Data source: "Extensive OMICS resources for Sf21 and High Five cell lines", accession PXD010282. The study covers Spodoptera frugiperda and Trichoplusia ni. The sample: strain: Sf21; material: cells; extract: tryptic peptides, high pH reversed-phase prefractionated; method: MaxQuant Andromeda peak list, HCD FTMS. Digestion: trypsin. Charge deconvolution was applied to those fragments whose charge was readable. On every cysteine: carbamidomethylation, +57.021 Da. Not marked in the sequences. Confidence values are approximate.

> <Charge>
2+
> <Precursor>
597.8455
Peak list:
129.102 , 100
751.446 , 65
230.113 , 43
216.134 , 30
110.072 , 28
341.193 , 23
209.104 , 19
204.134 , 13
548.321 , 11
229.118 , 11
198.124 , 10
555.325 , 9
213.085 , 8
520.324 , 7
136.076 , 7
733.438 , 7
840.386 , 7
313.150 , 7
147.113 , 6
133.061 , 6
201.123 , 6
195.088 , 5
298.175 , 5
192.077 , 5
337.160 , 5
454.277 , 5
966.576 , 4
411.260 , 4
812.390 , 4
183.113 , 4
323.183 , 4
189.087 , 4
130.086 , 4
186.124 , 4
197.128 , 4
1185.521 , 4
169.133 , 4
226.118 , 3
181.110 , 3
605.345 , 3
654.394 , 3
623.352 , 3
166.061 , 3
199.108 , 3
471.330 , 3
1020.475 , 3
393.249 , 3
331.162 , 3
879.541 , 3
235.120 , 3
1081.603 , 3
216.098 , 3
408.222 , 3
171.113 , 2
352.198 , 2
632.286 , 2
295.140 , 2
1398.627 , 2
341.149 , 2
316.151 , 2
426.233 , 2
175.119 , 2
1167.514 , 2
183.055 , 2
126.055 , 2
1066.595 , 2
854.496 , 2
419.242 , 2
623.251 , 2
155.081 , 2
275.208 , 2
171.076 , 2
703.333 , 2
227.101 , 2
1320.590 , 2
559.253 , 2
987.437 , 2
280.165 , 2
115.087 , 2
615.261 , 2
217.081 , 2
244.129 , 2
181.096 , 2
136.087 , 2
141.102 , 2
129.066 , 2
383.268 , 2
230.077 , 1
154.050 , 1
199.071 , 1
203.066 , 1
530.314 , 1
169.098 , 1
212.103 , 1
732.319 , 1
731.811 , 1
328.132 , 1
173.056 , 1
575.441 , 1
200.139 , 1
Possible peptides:
  LDSKPVTLHGK (confidence 99%)
Mods: none
Monoisotopic mass: 1193.6768 Da
Share of listed intensity explained: 55%
Order taken from the database: none
Annotated peaks: 129.102 -> y1-H2O+, 751.446 -> y7+, 110.072 -> immonium H, 341.193 -> y3+, 204.134 -> y2+, 548.321 -> internal PVTLH, 229.118 -> b2+, 555.325 -> y5+, 733.438 -> y7-H2O+, 313.150 -> internal DSK-H2O, 147.113 -> y1+, 201.123 -> a2+, 298.175 -> internal PVT, 454.277 -> y4+, 966.576 -> y9+, 411.260 -> internal PVTL, 323.183 -> y3-H2O+, 130.086 -> y1-NH3+, 186.124 -> y2-H2O+, 605.345 -> internal PVTLHG, 654.394 -> y6+, 331.162 -> internal DSK, 879.541 -> y8+, 1081.603 -> y10+, 352.198 -> internal TLH, 316.151 -> b3+, 426.233 -> b4-H2O+, 854.496 -> b8+, 419.242 -> b8-NH3++, 280.165 -> internal PVT-H2O